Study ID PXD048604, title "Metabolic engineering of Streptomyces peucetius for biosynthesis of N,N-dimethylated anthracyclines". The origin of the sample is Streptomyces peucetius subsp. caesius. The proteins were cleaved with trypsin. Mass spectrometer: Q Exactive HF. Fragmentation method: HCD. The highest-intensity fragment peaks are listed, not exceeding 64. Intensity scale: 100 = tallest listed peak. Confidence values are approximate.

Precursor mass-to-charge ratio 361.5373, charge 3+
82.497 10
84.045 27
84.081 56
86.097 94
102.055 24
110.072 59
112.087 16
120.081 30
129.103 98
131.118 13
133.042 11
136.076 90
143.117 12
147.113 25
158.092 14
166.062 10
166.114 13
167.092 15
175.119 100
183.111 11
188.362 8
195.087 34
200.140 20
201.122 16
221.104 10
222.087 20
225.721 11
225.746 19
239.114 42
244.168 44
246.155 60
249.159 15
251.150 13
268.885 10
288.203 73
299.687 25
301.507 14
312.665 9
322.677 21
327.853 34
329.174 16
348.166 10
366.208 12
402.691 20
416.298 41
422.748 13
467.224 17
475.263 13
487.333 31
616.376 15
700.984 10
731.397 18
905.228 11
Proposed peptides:
1. THLDEAKLR	very strong
PTMs: none
Calculated mass: 1081.5880 Da
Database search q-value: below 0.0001
Species: Streptomyces peucetius
Order not shown by the fragments: none
Peak identities:
84.045: immonium E-H2O
84.081: immonium K-NH3
86.097: immonium L/I
102.055: immonium E
110.072: immonium H
112.087: immonium R-NH3
158.092: y1-NH3
175.119: y1
200.140: y3-NH3^2
221.104: b2-H2O
239.114: b2
244.168: y4^2
251.150: int. HL
288.203: y2
299.687: y5-H2O^2
327.853: y8^3
366.208: y6^2
416.298: y3
422.748: y7^2
467.224: b4
487.333: y4
616.376: y5
731.397: y6